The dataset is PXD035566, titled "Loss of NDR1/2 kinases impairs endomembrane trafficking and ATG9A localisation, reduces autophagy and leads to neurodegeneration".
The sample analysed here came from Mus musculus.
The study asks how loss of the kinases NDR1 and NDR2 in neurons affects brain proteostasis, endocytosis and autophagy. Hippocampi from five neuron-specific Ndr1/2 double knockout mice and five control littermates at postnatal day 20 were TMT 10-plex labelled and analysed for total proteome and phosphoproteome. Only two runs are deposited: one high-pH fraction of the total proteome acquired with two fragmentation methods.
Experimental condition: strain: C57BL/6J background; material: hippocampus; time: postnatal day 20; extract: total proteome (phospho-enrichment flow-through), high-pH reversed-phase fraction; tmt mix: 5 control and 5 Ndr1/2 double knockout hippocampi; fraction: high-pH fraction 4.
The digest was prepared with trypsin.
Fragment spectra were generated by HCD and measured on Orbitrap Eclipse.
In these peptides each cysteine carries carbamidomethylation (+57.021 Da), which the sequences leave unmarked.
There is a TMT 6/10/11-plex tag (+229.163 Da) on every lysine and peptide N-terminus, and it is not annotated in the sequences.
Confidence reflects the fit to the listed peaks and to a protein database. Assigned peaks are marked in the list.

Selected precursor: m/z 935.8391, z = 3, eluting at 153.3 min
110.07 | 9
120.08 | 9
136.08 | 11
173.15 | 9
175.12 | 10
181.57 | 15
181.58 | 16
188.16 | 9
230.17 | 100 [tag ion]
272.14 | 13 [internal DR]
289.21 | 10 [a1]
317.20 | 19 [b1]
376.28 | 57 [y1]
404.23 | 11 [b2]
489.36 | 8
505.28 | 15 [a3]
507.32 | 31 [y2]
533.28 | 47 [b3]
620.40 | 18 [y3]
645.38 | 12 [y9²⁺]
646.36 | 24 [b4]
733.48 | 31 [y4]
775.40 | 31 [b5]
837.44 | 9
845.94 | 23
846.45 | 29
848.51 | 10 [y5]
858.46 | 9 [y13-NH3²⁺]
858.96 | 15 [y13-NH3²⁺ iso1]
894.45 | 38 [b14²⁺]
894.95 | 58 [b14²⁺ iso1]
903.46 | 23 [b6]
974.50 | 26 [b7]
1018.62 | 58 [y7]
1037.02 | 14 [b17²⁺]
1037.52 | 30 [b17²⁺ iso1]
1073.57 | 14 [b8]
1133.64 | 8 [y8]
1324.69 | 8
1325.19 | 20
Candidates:
- SSEIEQAVQSLDRN[Deamidated]GIDLLMK 99%
PTMs: deamidation on N14
Chemical formula: C114[13C]8H207N29[15N]2O41S
Theoretical neutral mass: 2804.4996 Da
Mass error: -1.5 ppm
Bonds covered: 16 of 20
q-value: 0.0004
Measured neutral mass: 2804.495 Da
Residues the ladder does not order: Q9-D12, G15-I16